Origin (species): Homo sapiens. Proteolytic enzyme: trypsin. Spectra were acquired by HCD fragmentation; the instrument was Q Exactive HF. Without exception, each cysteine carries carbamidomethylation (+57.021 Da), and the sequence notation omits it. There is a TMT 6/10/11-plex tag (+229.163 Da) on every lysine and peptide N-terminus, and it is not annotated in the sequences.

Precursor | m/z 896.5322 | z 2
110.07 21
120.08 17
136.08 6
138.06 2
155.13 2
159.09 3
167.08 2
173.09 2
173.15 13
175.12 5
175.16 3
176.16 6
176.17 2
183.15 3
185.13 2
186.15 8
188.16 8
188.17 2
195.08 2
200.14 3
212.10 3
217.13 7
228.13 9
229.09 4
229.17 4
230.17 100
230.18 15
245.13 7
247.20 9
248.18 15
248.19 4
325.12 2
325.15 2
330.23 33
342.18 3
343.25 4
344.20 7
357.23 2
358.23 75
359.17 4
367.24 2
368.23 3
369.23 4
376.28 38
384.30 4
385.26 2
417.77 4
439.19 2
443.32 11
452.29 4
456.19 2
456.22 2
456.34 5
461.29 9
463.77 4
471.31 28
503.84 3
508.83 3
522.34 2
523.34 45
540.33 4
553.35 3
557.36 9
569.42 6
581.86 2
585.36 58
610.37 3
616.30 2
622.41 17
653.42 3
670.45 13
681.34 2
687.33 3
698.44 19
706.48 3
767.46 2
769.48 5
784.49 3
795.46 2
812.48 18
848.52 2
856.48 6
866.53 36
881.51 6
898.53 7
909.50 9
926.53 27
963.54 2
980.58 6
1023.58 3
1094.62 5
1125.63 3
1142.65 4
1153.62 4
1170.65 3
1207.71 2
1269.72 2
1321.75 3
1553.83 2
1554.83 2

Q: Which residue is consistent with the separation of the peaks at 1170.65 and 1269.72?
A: Delta = 99.07; match: valine (V) (residue mass 99.07).

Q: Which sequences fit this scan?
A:
* QININNPFVFK (confidence 99%)

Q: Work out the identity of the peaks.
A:
mz,ion
120.08,Imm-F
200.14,internal IN-28
212.10,internal NP
217.13,internal PF-28
228.13,internal IN
229.09,internal NN
230.17,intact tag
245.13,internal PF
330.23,a1
342.18,internal NIN
344.20,internal PFV
358.23,b1
359.17,internal NPF
376.28,y1
443.32,a2
456.22,internal NINN
471.31,b2
523.34,y2
557.36,a3
585.36,b3
622.41,y3
670.45,a4
698.44,b4
769.48,y4
784.49,a5
795.46,b5-17
812.48,b5
866.53,y5
898.53,a6
909.50,b6-17
926.53,b6
963.54,y6-17
980.58,y6
1023.58,b7
1094.62,y7
1142.65,a8
1153.62,b8-17
1170.65,b8
1207.71,y8
1269.72,b9
1321.75,y9